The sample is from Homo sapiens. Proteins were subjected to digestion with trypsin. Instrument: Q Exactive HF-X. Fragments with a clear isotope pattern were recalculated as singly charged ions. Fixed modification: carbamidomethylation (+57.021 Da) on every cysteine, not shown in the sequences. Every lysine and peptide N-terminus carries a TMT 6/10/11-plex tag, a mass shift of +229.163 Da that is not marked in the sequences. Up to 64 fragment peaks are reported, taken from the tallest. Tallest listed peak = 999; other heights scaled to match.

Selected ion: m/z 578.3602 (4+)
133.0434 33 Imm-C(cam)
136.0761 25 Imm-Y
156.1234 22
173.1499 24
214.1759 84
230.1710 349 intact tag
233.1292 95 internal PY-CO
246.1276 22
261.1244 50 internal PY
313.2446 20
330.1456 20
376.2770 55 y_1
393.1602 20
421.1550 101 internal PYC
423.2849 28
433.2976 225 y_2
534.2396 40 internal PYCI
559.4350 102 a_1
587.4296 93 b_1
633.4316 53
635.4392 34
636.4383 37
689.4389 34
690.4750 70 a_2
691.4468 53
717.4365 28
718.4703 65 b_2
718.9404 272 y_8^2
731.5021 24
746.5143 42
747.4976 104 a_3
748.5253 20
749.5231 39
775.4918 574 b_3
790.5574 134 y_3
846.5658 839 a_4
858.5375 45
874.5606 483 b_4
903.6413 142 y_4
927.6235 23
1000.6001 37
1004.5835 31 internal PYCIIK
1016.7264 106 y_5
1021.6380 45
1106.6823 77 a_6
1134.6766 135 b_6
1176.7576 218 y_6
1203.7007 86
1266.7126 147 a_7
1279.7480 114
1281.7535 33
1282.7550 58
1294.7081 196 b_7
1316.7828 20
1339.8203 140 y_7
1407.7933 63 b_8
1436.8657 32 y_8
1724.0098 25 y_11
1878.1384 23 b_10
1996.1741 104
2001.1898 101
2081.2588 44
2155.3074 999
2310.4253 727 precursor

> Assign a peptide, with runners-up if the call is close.
KMGVPYCIIKGK, confident

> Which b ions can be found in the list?
b1, b2, b3, b4, b6, b7, b8 and b10.

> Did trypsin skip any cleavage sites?
2: after K1 and K10.

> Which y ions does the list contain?
y1, y2, y3, y4, y5, y6, y7, y8 and y11.